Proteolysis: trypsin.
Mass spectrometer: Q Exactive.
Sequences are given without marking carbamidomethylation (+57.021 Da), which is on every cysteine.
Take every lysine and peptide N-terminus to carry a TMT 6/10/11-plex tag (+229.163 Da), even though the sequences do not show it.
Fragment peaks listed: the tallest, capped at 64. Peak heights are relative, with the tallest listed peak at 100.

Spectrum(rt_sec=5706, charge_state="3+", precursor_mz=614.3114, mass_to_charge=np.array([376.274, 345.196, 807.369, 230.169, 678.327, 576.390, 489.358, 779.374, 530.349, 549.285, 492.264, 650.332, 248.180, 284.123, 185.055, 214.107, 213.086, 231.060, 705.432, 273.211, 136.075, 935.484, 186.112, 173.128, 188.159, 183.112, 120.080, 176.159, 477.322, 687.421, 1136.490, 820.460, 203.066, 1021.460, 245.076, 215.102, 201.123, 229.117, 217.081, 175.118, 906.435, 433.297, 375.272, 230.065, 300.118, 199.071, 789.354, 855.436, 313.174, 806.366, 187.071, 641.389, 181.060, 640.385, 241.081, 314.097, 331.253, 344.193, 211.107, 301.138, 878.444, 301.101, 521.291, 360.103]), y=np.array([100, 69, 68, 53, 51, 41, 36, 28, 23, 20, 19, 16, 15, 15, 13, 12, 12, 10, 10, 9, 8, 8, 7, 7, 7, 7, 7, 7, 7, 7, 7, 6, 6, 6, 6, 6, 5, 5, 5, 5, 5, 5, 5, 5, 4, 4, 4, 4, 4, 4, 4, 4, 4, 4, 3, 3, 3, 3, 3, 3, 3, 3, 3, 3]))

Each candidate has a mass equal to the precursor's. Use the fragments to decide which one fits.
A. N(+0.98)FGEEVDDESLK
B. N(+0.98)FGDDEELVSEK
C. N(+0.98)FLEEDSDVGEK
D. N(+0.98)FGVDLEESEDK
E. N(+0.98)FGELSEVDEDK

N(+0.98)FGEEVDDESLK, option A.

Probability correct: 99%
Identified fragments: imm F at 120.080, internal SL-CO at 173.128, internal SL-H2O at 183.112, internal GE at 187.071, internal ES-H2O at 199.071, internal SL at 201.123, internal DD-CO at 203.066, internal EV-H2O at 211.107, internal VD at 215.102, internal ES at 217.081, internal EV at 229.117, whole tag at 230.169, internal DD at 231.060, internal DE at 245.076, b1 at 345.196, internal DDE at 360.103, y1 at 376.274, y2 at 489.358, b2 at 492.264, a3 at 521.291, b3 at 549.285, y3 at 576.390, a4 at 650.332, b4 at 678.327, y4-H2O at 687.421, y4 at 705.432, a5 at 779.374, b5-H2O at 789.354, b5 at 807.369, y5 at 820.460, a6 at 878.444, b6 at 906.435, y6 at 935.484, b7 at 1021.460, b8 at 1136.490